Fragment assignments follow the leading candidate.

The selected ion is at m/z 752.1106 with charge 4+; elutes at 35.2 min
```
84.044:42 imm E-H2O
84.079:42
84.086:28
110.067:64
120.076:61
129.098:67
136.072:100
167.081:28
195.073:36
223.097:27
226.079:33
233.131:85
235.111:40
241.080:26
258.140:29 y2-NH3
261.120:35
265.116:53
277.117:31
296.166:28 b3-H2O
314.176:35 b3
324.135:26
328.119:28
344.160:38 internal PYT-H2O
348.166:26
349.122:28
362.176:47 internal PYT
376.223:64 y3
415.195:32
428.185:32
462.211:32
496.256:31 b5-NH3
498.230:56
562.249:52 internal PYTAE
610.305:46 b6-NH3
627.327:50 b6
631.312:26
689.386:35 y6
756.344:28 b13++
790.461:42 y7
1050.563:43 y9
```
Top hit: KANAQNYTTQDFEENNSPYTAEITQK, 0.90
Elemental formula: C128H193N35O49
Precursor error: +14.8 ppm

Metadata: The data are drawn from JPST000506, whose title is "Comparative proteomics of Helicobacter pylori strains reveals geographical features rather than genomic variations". Sample conditions: organism: Helicobacter pylori. The peptides result from digestion with trypsin.